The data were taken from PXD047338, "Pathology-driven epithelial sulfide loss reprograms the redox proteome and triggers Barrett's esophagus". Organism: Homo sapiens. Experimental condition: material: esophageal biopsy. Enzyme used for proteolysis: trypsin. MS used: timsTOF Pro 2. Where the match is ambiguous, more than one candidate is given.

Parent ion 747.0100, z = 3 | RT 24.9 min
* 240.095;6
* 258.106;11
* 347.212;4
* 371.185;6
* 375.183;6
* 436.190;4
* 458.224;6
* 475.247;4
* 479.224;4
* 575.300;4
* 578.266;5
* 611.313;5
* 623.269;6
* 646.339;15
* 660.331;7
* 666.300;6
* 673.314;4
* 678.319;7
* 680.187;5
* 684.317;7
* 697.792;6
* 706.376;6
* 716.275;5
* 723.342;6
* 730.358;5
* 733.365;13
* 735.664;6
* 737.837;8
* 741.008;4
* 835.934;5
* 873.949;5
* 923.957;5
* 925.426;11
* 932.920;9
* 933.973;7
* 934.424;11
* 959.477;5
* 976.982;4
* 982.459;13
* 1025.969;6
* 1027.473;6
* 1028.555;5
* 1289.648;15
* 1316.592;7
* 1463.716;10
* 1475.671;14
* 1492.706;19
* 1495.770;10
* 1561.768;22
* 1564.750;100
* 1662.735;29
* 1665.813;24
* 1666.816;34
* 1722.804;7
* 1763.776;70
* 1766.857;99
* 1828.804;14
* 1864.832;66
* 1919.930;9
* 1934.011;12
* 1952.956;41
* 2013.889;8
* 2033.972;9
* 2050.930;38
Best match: STSVTTTSSAS[+79.9663]VTTTSNASGRR
How sure: moderate
Competing matches: STSVTTTSS[+79.9663]ASVTTTSNASGRR (very weak)
The doubt is over which residue is modified.
Taxon: Homo sapiens
Matched peaks under the best match:
258.106,b3-18
375.183,b4
458.224,b5-18
475.247,y9^2
575.300,y11^2
684.317,y20^3
730.358,y7-17
737.837,y14^2
741.008,precursor-18^3
932.920,y18^2
976.982,y20-98^2
982.459,y19^2
1025.969,y20^2
1289.648,y13-98
1316.592,y12
1463.716,y15-98
1564.750,y16-98
1662.735,y16
1665.813,y17-98
1666.816,y17-98 iso1
1763.776,y17
1766.857,y18-98
1864.832,y18
1952.956,y20-98
2050.930,y20